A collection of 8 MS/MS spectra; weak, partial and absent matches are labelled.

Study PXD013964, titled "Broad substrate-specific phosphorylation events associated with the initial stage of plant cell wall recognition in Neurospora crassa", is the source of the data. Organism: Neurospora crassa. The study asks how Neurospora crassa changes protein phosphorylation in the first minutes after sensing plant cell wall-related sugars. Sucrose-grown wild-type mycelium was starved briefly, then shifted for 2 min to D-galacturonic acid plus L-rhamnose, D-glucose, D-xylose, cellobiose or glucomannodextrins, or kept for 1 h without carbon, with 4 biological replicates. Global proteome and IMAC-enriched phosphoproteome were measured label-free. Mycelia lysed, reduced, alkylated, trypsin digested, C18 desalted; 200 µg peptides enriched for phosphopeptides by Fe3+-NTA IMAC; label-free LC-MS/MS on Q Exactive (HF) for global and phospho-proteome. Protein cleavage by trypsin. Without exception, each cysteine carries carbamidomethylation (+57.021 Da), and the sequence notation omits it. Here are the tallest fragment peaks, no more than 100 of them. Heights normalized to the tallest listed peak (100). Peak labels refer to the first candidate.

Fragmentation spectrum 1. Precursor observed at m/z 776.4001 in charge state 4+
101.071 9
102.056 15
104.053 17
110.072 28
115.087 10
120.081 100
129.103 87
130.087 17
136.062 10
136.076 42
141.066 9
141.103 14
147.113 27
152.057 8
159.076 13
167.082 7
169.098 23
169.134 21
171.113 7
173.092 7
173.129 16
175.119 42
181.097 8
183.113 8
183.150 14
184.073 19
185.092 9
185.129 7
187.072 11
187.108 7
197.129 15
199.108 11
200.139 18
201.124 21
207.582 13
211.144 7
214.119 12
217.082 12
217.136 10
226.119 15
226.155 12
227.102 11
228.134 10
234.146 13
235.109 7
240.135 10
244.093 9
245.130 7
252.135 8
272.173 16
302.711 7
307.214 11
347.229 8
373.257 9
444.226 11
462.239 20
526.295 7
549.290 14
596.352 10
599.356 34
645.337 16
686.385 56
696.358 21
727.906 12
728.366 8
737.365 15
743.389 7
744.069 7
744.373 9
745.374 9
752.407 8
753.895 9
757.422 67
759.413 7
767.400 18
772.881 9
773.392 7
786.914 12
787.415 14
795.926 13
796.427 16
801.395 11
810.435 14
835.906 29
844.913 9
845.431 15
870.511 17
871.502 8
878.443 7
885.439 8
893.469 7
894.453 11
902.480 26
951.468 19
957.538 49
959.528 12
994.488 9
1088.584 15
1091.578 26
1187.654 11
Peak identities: 175.119 y(1), 373.257 y(3), 599.356 y(5), 686.385 y(6), 757.422 y(7), 870.511 y(8), 957.538 y(9), 1088.584 y(10), 744.373 y(31)++++, 226.155 b(2), 737.365 b(16)++, 772.881 b(17)++, 801.395 b(18)++, 844.913 b(19)++, 894.453 b(20)++, 951.468 b(21)++, 307.214 b(3)-H2O, 183.113 b(4)-NH3++, 728.366 b(16)-H2O++, 752.407 b(18)-H3PO4++, 795.926 b(19)-H3PO4++, 835.906 b(19)-H2O++, 885.439 b(20)-H2O++, 902.480 b(21)-H3PO4++, 214.119 int(VGG), 102.056 imm. E, 104.053 imm. M, 796.427 b(19)-H3PO4++ isotope
Peptide: KPVGGVGS[Phospho]RPGTAGTAAGSVNLMSLASPEVVR, probability 0.40 or KPVGGVGSRPGT[Phospho]AGTAAGSVNLMSLASPEVVR, probability 0.25 or KPVGGVGSRPGTAGT[Phospho]AAGSVNLMSLASPEVVR, probability 0.25
Positional isomers that this scan does not fully resolve.

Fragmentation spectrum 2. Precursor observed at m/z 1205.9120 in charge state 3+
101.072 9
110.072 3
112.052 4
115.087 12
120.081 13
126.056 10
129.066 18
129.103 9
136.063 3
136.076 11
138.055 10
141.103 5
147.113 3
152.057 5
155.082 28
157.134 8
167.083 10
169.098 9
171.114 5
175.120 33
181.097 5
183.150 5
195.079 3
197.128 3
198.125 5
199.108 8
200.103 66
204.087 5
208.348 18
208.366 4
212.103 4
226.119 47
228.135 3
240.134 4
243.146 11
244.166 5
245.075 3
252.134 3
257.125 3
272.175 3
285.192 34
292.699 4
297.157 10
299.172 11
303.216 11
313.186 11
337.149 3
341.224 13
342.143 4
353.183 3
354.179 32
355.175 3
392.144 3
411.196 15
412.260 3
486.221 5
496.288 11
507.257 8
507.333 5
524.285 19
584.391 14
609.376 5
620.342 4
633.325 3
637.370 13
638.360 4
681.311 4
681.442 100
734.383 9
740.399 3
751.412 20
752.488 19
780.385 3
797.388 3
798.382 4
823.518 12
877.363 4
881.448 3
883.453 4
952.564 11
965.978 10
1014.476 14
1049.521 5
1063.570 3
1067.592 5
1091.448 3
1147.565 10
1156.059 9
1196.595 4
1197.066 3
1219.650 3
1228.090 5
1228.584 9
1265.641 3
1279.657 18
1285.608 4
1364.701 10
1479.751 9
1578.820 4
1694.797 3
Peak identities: 175.120 y(1), 303.216 y(2), 584.391 y(5), 292.699 y(5)++, 681.442 y(6), 341.224 y(6)++, 752.488 y(7), 823.518 y(8), 412.260 y(8)++, 952.564 y(9), 1067.592 y(10), 129.066 b(2), 200.103 b(3), 313.186 b(4), 1265.641 y(12)-H3PO4, 633.325 y(12)-H3PO4++, 1364.701 y(13)-H3PO4, 1479.751 y(14)-H3PO4, 1578.820 y(15)-H3PO4, 1228.090 y(23)-H3PO4++, 101.072 a(2), 285.192 a(4), 240.134 int(AAP), 299.172 int(QGL), 354.179 int(PQQ), 392.144 int(DFE), 486.221 int(PTATD), 507.333 int(PPAIK), 524.285 int(PQQGL), 637.370 int(PQQGLI), 120.081 imm. F, 1228.584 y(23)-H3PO4++ isotope
Peptide: AGAIPQQGLINPTATDFEDVDVS[Phospho]EDEAAPPAIKR, probability 0.90
Modified residues: phosphorylation on S23; Elemental formula: C153H244N41O58P; Order not fixed by the main ion series: A1-G2, P5-E24, P30-I32

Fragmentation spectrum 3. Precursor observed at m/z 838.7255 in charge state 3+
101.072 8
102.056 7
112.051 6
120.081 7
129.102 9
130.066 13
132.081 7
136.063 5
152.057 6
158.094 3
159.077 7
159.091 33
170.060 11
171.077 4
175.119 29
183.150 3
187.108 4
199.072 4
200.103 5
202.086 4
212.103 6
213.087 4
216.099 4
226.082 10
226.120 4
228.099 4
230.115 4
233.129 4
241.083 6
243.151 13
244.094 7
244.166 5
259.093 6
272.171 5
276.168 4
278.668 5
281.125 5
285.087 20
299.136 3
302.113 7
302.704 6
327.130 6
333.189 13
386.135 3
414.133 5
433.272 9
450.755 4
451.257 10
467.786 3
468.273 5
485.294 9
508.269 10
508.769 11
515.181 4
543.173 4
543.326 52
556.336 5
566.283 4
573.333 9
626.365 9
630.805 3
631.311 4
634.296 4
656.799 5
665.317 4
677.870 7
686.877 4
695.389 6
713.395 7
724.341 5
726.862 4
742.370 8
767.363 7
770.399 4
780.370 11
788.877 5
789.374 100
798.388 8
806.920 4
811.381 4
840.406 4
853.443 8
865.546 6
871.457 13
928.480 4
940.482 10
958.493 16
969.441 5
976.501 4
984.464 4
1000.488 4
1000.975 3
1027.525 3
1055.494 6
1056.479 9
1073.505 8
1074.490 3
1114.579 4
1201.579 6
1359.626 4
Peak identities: 175.119 y(1), 276.168 y(2), 333.189 y(3), 543.326 y(5), 272.171 y(5)++, 724.341 y(6), 811.381 y(7), 969.441 y(9), 1056.479 y(10), 244.094 b(2), 1073.505 b(10), 1201.579 b(11), 1359.626 b(13), 158.094 y(1)-NH3, 626.365 y(6)-H3PO4, 713.395 y(7)-H3PO4, 871.457 y(9)-H3PO4, 958.493 y(10)-H3PO4, 1114.579 y(12)-H3PO4, 226.082 b(2)-H2O, 327.130 b(3)-H2O, 984.464 b(9)-H2O, 1055.494 b(10)-H2O, 102.056 a(1), 216.099 a(2), 101.072 imm. Q
Peptide: ENTSGPRPYAQTGVSGTST[Phospho]PIGTR, probability 0.95 or ENTSGPRPYAQTGVSGTS[Phospho]TPIGTR, probability 0.05
Positional isomers that this scan does not fully resolve.
Modified residues: phosphorylation on T19; Elemental formula: C101H165N32O41P; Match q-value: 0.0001; Order not fixed by the main ion series: E1-N2, T3-A10, T12-G13, G16-T17, P20-I21

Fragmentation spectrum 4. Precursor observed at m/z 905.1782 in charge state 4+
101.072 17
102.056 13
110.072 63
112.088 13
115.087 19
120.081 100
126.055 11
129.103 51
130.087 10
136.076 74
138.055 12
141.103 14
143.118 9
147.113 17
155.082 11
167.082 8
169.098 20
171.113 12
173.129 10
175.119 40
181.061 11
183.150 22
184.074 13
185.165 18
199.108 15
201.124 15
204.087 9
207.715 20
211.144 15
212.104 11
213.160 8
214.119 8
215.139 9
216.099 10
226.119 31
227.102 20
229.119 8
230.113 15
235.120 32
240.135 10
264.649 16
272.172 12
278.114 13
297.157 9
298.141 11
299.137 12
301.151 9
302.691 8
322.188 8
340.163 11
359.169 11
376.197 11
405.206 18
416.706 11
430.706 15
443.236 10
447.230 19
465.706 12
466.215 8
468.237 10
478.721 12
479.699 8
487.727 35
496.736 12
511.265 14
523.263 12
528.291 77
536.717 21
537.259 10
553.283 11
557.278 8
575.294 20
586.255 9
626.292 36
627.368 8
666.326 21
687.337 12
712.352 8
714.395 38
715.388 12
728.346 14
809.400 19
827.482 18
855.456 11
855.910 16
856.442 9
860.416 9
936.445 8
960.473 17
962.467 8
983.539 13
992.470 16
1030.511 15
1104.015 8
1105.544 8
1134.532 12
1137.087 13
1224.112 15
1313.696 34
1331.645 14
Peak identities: 175.119 y(1), 528.291 y(6), 264.649 y(6)++, 627.368 y(7), 714.395 y(8), 827.482 y(9), 1313.696 y(13), 1137.087 y(21)++, 1224.112 y(23)++, 359.169 b(3), 557.278 b(5), 479.699 b(8)++, 536.717 b(9)++, 586.255 b(10)++, 511.265 y(6)-NH3, 1030.511 y(19)-NH3++, 626.292 b(6)-H3PO4, 860.416 b(8)-H3PO4, 430.706 b(8)-H3PO4++, 487.727 b(9)-H3PO4++, 537.259 b(10)-H3PO4++, 1104.015 b(20)-H3PO4++, 155.082 int(PG), 171.113 int(PT-CO), 173.129 int(VT-CO), 199.108 int(PT), 201.124 int(VT), 214.119 int(NV), 226.119 int(PQ), 235.120 int(PH), 297.157 int(PGAA), 301.151 int(NVS), 340.163 int(PQN), 101.072 imm. Q, 110.072 imm. H, 112.088 imm. R-NH3, 120.081 imm. F, 136.076 imm. Y
Peptide: DSRPTS[Phospho]PHNVSSPVTYRPMDPQNFLSVPGAAGR, probability 0.85
Modified residues: phosphorylation on S6; Elemental formula: C152H238N47O52PS; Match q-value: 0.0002; Order not fixed by the main ion series: D1-R3, P4-T5, S6-H8, P13-D20, P21-F24, P28-G32

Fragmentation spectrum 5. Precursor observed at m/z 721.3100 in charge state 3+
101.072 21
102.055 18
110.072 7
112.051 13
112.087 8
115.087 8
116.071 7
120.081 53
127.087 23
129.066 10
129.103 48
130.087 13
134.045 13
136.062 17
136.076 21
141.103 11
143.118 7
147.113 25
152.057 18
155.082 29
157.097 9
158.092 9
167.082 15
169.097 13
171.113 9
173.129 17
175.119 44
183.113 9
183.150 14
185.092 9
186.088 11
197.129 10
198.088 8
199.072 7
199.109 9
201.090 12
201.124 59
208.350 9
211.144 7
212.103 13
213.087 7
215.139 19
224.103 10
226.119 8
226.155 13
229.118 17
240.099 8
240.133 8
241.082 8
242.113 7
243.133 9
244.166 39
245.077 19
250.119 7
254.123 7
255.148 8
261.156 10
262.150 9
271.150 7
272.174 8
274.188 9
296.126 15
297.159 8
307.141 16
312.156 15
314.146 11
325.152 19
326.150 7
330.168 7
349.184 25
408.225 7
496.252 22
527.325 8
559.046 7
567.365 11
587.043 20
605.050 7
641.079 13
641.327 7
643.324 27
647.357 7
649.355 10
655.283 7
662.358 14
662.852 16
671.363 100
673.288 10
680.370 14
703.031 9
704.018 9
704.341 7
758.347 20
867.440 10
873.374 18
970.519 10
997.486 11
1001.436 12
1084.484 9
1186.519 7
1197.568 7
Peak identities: 175.119 y(1), 262.150 y(2), 349.184 y(3), 496.252 y(4), 643.324 y(5), 758.347 y(6), 873.374 y(7), 1001.436 y(8), 1186.519 y(10), 155.082 b(2), 242.113 b(3), 158.092 y(1)-NH3, 224.103 b(3)-H2O, 325.152 b(4)-H3PO4, 127.087 a(2), 314.146 int(QQG), 101.072 imm. Q, 112.087 imm. R-NH3, 120.081 imm. F
Peptide: GPST[Phospho]PLSQQGQQDDFFSSR, probability 0.55 or GPSTPLS[Phospho]QQGQQDDFFSSR, probability 0.35 or GPS[Phospho]TPLSQQGQQDDFFSSR, probability 0.05
Positional isomers that this scan does not fully resolve.

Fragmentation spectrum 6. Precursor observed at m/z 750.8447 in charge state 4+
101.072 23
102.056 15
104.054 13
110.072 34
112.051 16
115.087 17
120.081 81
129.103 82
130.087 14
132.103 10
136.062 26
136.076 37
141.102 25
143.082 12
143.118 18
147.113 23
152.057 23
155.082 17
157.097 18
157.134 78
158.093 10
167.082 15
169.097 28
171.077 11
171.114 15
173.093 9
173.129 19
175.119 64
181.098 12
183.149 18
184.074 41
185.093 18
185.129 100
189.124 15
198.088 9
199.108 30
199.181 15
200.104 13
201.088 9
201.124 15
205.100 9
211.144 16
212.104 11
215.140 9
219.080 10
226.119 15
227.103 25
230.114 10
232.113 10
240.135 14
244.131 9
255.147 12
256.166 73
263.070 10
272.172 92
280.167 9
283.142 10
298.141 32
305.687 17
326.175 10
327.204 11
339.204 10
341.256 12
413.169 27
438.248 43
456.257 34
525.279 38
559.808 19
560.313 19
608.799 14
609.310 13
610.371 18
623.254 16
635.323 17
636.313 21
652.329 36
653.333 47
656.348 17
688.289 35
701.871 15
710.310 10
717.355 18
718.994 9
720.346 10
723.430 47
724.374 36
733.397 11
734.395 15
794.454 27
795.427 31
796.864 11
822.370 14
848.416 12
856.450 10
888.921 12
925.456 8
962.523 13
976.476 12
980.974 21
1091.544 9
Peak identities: 175.119 y(1), 272.172 y(2), 623.254 y(5), 185.129 b(2), 256.166 b(3), 980.974 b(19)++, 158.093 y(1)-NH3, 255.147 y(2)-NH3, 438.248 y(4)-H3PO4, 525.279 y(5)-H3PO4, 653.333 y(6)-H3PO4, 724.374 y(7)-H3PO4, 157.134 a(2), 226.119 int(ATA-H2O), 244.131 int(ATA), 298.141 int(PAE), 327.204 int(AALA), 413.169 int(PEAD), 101.072 imm. Q, 102.056 imm. E, 104.054 imm. M, 110.072 imm. H
Peptide: LAALATADHQMKPAEPEADM[Oxidation]AAQSPS[Phospho]PR, probability 0.45 or LAALATADHQMKPAEPEADM[Oxidation]AAQS[Phospho]PSPR, probability 0.45
Positional isomers that this scan does not fully resolve.

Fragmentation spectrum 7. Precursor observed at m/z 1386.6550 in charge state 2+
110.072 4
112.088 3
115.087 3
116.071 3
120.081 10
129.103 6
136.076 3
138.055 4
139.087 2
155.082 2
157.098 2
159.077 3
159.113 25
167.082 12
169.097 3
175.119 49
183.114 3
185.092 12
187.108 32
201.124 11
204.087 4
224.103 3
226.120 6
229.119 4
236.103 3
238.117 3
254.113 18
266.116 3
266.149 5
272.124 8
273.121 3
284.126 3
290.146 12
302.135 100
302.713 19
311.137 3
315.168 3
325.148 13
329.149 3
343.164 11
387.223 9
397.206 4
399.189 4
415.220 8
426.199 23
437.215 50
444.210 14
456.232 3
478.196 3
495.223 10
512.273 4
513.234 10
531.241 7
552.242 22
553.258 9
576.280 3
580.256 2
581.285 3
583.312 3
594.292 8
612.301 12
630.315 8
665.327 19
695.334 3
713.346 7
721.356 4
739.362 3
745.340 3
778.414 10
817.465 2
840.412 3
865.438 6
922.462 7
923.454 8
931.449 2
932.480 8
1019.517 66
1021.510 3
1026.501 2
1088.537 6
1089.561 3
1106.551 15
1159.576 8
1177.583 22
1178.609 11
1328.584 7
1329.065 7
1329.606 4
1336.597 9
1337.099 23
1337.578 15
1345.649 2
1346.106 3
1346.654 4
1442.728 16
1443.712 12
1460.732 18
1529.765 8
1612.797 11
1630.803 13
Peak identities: 175.119 y(1), 290.146 y(2), 437.215 y(3), 552.242 y(4), 665.327 y(5), 778.414 y(6), 865.438 y(7), 922.462 y(8), 1019.517 y(9), 1106.551 y(10), 1177.583 y(11), 1460.732 y(14), 187.108 b(2), 302.135 b(3), 415.220 b(4), 512.273 b(5), 273.121 y(2)-NH3, 1088.537 y(10)-H2O, 1159.576 y(11)-H2O, 1346.654 y(13)-NH3, 1442.728 y(14)-H2O, 1443.712 y(14)-NH3, 1529.765 y(15)-H3PO4, 1630.803 y(16)-H3PO4, 169.097 b(2)-H2O, 284.126 b(3)-H2O, 397.206 b(4)-H2O, 739.362 b(8)-H2O, 840.412 b(9)-H2O, 159.113 a(2), 387.223 a(4), 155.082 int(PG), 157.098 int(PS-CO), 159.077 int(SA), 167.082 int(PS-H2O), 183.114 int(VT-H2O), 185.092 int(PS), 201.124 int(VT), 229.119 int(DL), 254.113 int(PSS-H2O), 272.124 int(PSS), 343.164 int(PSSA), 444.210 int(PSSAT), 531.241 int(PSSATS), 583.312 int(PGSILD), 112.088 imm. R-NH3, 120.081 imm. F
Peptide: SVDLPSSATSVTS[Phospho]PSVASPGSILDFDR, probability 0.95
Modified residues: phosphorylation on S13; Elemental formula: C115H187N30O47P; Order not fixed by the main ion series: S1-V2, S6-S13, P14-V16

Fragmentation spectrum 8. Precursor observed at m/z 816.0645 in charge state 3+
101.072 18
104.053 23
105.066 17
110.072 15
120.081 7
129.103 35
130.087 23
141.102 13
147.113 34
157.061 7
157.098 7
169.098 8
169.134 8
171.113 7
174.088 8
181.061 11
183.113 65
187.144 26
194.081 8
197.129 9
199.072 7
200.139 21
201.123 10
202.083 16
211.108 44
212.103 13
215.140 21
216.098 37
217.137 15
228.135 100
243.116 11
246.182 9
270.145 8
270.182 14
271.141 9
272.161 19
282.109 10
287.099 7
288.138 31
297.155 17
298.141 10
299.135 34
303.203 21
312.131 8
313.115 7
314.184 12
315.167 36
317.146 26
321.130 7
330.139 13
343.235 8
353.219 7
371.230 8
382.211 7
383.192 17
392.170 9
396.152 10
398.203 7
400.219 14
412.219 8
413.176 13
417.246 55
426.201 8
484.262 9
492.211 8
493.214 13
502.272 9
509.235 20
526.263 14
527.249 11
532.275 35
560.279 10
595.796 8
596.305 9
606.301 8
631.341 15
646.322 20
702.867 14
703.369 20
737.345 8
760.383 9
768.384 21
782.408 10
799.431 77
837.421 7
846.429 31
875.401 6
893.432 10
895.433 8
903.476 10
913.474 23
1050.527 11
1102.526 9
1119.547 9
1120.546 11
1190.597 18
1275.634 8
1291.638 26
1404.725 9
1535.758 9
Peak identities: 147.113 y(1), 246.182 y(2), 303.203 y(3), 417.246 y(4), 532.275 y(5), 631.341 y(6), 799.431 y(8), 400.219 y(8)++, 913.474 y(9), 1050.527 y(10), 228.135 b(2), 315.167 b(3), 129.103 y(1)-H2O, 130.087 y(1)-NH3, 782.408 y(8)-NH3, 1119.547 y(11)-H3PO4, 560.279 y(11)-H3PO4++, 1190.597 y(12)-H3PO4, 595.796 y(12)-H3PO4++, 1291.638 y(13)-H3PO4, 646.322 y(13)-H3PO4++, 1404.725 y(14)-H3PO4, 702.867 y(14)-H3PO4++, 1535.758 y(15)-H3PO4, 768.384 y(15)-H3PO4++, 846.429 y(17)-H3PO4++, 211.108 b(2)-NH3, 297.155 b(3)-H2O, 298.141 b(3)-NH3, 426.201 b(4)-NH3, 526.263 b(5)-H2O, 527.249 b(5)-NH3, 200.139 a(2), 141.102 int(PA-CO), 157.098 int(GV), 169.098 int(PA), 171.113 int(IG), 174.088 int(NS-CO), 187.144 int(TI-CO), 197.129 int(TI-H2O), 202.083 int(NS), 212.103 int(NP), 215.140 int(TI), 216.098 int(SQ), 270.182 int(IGV), 271.141 int(NGV), 272.161 int(TIG), 287.099 int(DNG), 288.138 int(GVM), 299.135 int(SQT-H2O), 312.131 int(NSQ-H2O), 317.146 int(SQT), 330.139 int(NSQ), 371.230 int(TIGV), 382.211 int(NPAV), 383.192 int(PAVD), 101.072 imm. Q, 104.053 imm. M, 110.072 imm. H, 703.369 y(14)-H3PO4++ isotope, 1120.546 y(11)-H3PO4 isotope
Peptide: LNSQTIGVMITAS[Phospho]HNPAVDNGVK, probability 0.99
Modified residues: phosphorylation on S13; Elemental formula: C100H169N30O37PS; Order not fixed by the main ion series: L1-N2, Q4-S13, P16-A17